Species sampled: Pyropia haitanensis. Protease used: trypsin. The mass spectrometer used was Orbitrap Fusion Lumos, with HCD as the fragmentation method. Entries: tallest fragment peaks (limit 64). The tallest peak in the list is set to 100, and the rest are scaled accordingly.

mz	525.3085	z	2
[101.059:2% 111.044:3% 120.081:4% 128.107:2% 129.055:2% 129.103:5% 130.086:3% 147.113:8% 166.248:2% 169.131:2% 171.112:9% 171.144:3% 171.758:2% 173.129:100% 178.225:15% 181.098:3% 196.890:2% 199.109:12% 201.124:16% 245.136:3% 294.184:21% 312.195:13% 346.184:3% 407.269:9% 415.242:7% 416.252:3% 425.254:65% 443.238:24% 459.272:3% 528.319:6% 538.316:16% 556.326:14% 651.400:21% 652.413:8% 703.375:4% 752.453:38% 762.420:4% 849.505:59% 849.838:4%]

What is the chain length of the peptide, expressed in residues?
9 residues.

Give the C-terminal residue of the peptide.
K = lysine.

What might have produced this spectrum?
1. SIPTLMIFK [0.99]

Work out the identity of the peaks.
imm. F 120.08, y1-H2O+ 129.10, y1-NH3+ 130.09, y1+ 147.11, a2+ 173.13, int. PT-H2O 181.10, int. PT 199.11, b2+ 201.12, int. LM 245.14, y2+ 294.18, int. IPT 312.20, int. TLM 346.18, y3+ 407.27, y7-H2O++ 416.25, y7++ 425.25, int. PTLM 443.24, int. TLMI 459.27, y4+ 538.32, int. PTLMI 556.33, y5+ 651.40, y6+ 752.45, y7+ 849.51

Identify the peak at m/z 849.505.
At m/z 849.505 the ion is y7+, which denotes the last 7 residues (PTLMIFK), charge 1+.